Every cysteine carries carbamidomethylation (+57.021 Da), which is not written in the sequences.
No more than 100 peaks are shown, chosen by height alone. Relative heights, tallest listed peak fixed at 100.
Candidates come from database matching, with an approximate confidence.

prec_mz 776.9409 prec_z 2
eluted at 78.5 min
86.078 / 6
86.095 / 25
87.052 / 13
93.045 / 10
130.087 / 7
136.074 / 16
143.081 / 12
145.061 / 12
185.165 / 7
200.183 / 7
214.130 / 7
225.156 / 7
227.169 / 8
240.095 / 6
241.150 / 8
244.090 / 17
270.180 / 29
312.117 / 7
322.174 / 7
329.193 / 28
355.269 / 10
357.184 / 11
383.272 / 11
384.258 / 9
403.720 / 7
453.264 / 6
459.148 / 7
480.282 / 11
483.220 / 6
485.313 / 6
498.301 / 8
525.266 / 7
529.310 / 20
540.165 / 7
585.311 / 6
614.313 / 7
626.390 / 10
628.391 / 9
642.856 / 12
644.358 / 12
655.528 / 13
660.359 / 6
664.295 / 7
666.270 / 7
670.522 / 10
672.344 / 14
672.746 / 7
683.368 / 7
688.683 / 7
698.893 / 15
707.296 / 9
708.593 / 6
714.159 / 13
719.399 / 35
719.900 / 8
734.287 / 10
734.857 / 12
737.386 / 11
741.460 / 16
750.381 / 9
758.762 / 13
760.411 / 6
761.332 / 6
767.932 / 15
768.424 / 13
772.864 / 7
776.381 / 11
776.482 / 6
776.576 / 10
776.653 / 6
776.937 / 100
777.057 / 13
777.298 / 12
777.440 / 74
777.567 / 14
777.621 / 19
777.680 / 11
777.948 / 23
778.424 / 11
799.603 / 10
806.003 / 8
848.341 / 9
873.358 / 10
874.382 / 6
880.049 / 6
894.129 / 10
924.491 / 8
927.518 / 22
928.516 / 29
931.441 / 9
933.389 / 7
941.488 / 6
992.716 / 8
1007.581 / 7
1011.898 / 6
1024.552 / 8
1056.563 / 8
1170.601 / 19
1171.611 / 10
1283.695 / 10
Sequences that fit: {"VGLLNEGELVTVGRP": "99%"}
Modified residues: none
Precursor mass error: +3.3 ppm
Measured neutral mass: 1551.867 Da
Termini: one end was not made by the enzyme
Order not shown by the fragments: V1-G2, L9-V10, T11-V12, G13-R14
Identified fragments: [(776.94, "precursor++"), (777.44, "precursor++ 13C"), (719.40, "b14++"), (270.18, "b3"), (329.19, "y3"), (86.10, "Imm-L/I"), (927.52, "y9"), (529.31, "y5"), (1170.60, "y11"), (741.46, "y7"), (767.93, "precursor-H2O++"), (698.89, "y13++"), (383.27, "b4"), (480.28, "b5-NH3"), (355.27, "a4"), (1283.70, "y12"), (1171.61, "y11 13C"), (1024.55, "b10"), (1056.56, "y10"), (719.90, "b14++ 13C"), (683.37, "b7")]

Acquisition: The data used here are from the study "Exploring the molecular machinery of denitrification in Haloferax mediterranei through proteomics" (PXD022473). Material from Haloferax mediterranei ATCC 33500 was analysed. Recorded for this sample: strain: R-4 (ATCC 33500); material: membrane fraction (detergent micelles); genotype: wild type; treatment: anaerobic with 50 mM nitrate (denitrifying); time: 6 days anaerobic incubation; medium: 20% salt water with 0.5% yeast extract; extract: Triton X-100 solubilised membrane proteins; method: reversed-phase peptide LC, positive ESI QTOF, Auto MS/MS. Proteolysis: trypsin. Precursors were fragmented using CID.